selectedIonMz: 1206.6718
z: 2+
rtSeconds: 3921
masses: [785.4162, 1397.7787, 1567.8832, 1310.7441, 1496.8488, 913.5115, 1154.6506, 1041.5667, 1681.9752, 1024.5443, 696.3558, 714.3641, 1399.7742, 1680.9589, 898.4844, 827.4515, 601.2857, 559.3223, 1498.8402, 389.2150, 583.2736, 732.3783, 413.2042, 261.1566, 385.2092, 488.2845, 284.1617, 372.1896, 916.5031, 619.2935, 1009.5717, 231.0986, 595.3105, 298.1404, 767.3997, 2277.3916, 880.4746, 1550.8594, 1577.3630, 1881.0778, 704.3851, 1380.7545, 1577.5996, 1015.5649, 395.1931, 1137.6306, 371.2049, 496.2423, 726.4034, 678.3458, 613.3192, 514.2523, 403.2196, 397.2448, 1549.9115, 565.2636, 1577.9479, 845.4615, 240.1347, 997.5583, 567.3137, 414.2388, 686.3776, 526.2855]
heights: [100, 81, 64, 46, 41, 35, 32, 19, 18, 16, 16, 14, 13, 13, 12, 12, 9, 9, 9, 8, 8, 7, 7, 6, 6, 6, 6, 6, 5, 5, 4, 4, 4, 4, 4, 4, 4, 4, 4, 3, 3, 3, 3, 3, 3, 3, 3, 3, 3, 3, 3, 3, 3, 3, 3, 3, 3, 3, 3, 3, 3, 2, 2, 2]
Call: TSLTESLLAVSGVIQKPEAVQGGK - almost certain, 99%
Modifications: none; Calculated mass: 2411.3272 Da; Precursor mass error: +0.8 ppm; Matched intensity: 85%; Backbone bonds with an ion: 16 of 23; Protein: Elongation factor G (fusA, A0A0B7GUM4); Position in protein: 22-45; Observed mass: 2411.329 Da; Order not fixed by the main ion series: T1-T4, G12-V13, P17-E18, G22-K24
Peaks accounted for: int TE at 231.0986; y(3) at 261.1566; b(3)-H2O at 284.1617; int PEA at 298.1404; y(4)-H2O at 371.2049; y(4)-NH3 at 372.1896; b(4)-H2O at 385.2092; y(4) at 389.2150; b(4) at 403.2196; y(5) at 488.2845; b(5)-H2O at 514.2523; y(6) at 559.3223; b(6)-H2O at 601.2857; b(6) at 619.2935; a(7) at 704.3851; b(7)-H2O at 714.3641; b(7) at 732.3783; y(8)-H2O at 767.3997; y(8) at 785.4162; b(8)-H2O at 827.4515; b(8) at 845.4615; b(9)-H2O at 898.4844; y(9) at 913.5115; b(9) at 916.5031; b(10)-H2O at 997.5583; b(10) at 1015.5649; y(10)-NH3 at 1024.5443; y(10) at 1041.5667; y(11)-NH3 at 1137.6306; y(11) at 1154.6506; y(13) at 1310.7441; y(14)-NH3 at 1380.7545; y(14) at 1397.7787; y(15) at 1496.8488; y(16)-NH3 at 1550.8594; y(16) at 1567.8832; y(17) at 1680.9589; y(17) 13C at 1681.9752; y(19) at 1881.0778

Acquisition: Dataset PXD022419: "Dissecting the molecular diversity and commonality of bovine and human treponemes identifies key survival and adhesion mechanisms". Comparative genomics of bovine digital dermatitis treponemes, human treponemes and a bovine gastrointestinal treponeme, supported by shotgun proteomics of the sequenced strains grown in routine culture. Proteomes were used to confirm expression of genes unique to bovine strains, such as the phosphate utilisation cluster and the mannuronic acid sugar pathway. Experimental condition: organism: Treponema phagedenis; material: cell pellet. Digest: trypsin. Note that the instrument was Q Exactive.